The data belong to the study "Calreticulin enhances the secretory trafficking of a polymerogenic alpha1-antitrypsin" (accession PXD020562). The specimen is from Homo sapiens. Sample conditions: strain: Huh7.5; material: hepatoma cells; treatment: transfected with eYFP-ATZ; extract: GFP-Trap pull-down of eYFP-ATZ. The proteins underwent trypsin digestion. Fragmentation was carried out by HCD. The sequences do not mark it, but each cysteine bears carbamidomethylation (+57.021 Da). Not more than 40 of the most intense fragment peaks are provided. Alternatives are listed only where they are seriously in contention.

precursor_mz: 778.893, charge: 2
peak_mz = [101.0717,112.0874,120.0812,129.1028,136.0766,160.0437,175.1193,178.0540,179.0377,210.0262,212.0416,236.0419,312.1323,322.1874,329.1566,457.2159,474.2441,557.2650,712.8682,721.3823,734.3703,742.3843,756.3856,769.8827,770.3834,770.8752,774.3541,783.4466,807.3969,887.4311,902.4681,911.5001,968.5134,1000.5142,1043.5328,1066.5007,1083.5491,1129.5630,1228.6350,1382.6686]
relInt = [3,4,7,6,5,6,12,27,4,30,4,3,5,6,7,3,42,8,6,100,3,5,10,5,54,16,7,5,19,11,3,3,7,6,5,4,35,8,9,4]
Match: N(+0.98)GRVEIIANDQGNR
Probability correct: 99%
Mods: deamidation on N1 | Theoretical neutral mass: 1555.7703 Da | Intensity explained: 68% | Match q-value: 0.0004 | Protein: Endoplasmic reticulum chaperone BiP (HSPA5, P11021) | Position in protein: 47-60 | Protein's organism: Homo sapiens | Order not fixed by the main ion series: G2-R3, A8-N9, Q11-N13
Fragment assignments: immonium Q (101.0717), immonium R-17 (112.0874), y1 (175.1193), b3-17 (312.1323), b3 (329.1566), y4-17 (457.2159), y4 (474.2441), b5 (557.2650), y13-17^2 (712.8682), y13^2 (721.3823), precursor-18^2 (769.8827), precursor-17^2 (770.3834), y7 (774.3541), b7 (783.4466), y8 (887.4311), b9 (968.5134), y9 (1000.5142), b10-17 (1066.5007), b10 (1083.5491), y10 (1129.5630), y11 (1228.6350), b13 (1382.6686)